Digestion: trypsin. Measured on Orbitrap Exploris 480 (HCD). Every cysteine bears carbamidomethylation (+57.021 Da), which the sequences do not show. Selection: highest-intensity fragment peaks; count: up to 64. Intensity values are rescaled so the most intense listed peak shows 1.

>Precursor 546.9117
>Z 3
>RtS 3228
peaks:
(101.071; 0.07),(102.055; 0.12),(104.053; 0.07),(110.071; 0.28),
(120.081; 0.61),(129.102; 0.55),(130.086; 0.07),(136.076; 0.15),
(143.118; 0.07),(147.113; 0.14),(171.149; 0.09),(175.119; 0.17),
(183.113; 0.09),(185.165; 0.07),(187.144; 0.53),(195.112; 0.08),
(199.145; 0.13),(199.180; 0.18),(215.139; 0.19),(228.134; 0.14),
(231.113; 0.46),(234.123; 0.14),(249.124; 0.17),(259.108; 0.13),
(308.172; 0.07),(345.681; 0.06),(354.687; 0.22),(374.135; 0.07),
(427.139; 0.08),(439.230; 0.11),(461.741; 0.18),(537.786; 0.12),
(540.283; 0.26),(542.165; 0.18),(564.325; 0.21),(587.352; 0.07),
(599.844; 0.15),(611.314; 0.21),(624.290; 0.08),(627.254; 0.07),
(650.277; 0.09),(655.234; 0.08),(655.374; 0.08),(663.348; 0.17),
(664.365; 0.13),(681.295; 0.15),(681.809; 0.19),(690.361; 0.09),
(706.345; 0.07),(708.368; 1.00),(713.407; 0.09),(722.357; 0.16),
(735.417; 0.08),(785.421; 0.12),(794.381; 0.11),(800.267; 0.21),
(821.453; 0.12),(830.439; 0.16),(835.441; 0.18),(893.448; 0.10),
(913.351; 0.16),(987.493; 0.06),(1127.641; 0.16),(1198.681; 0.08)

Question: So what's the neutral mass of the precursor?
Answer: 1637.713 Da, the result of (m/z minus 1.00728) times 3.

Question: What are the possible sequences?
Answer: EFDCEHIPATTYR (very strong, 99%)

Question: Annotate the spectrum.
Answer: 708.37 (y6), 120.08 (Imm-F), 110.07 (Imm-H), 540.28 (y4), 354.69 (y6²⁺), 800.27 (b6-H2O), 611.31 (y5), 681.81 (y11²⁺), 542.17 (DCEH internal), 175.12 (y1), 249.12 (a2), 913.35 (b7-H2O), 136.08 (Imm-Y), 259.11 (b2-H2O), 102.06 (a1), 821.45 (y7), 439.23 (y3), 690.36 (y6-H2O), 427.14 (CEH internal), 624.29 (y10²⁺), 374.14 (b3-H2O), 345.68 (y6-H2O²⁺)

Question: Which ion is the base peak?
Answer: m/z 708.368: y6, the last 6 residues (PATTYR), charge 1+.